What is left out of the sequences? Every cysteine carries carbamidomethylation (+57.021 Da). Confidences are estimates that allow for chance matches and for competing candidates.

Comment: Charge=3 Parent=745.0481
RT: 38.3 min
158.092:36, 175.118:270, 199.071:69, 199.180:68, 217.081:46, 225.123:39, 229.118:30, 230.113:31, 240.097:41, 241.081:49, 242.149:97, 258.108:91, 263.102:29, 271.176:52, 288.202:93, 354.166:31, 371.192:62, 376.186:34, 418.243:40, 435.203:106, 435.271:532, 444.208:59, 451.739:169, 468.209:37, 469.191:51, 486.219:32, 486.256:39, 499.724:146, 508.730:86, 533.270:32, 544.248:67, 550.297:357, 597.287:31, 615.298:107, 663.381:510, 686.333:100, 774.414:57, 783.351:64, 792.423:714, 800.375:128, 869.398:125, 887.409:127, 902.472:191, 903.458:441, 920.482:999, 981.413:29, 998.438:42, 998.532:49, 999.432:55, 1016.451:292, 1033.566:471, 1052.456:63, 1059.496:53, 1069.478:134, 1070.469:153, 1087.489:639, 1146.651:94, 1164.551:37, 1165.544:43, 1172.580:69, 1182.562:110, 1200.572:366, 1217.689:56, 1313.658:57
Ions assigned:
y1-NH3: 158.092
y1: 175.118
internal SE-H2O: 199.071
internal SE: 217.081
internal DL: 229.118
internal QE-CO: 230.113
internal QE-H2O: 240.097
internal IQ: 242.149
internal QE: 258.108
internal DF: 263.102
y2-NH3: 271.176
y2: 288.202
internal IQE: 371.192
internal IDF: 376.186
y3-NH3: 418.243
b8-H2O++: 435.203
y3: 435.271
b8++: 444.208
y7-H2O++: 451.739
internal QEID: 486.219
b4: 486.256
b9-H2O++: 499.724
b9++: 508.730
y4-NH3: 533.270
b10++: 544.248
y4: 550.297
b5-H2O: 597.287
b5: 615.298
y5: 663.381
b6: 686.333
b7-NH3: 783.351
y6: 792.423
b7: 800.375
b8-H2O: 869.398
b8: 887.409
y7-H2O: 902.472
y7-NH3: 903.458
y7: 920.482
b9-H2O: 998.438
b9-NH3: 999.432
b9: 1016.451
y8: 1033.566
a10: 1059.496
b10-H2O: 1069.478
b10-NH3: 1070.469
b10: 1087.489
y9: 1146.651
a11: 1172.580
b11-H2O: 1182.562
b11: 1200.572
y10: 1217.689
b12: 1313.658
Proposed peptides:
* (+42.01)-KSDLEANSEALIQEIDFLR (85%)
Elemental formula: C97H157N25O35; Precursor error: -2.2 ppm; Bond coverage: 15 of 18; Observed mass: 2232.122 Da; Order not shown by the fragments: K1-L4

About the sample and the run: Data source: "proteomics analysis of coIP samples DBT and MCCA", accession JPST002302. Source species: Mus musculus. Sample details: treatment: anti-MCCA antibody pull-down. Digestion: trypsin. Fragment spectra were generated by HCD and measured on Q Exactive.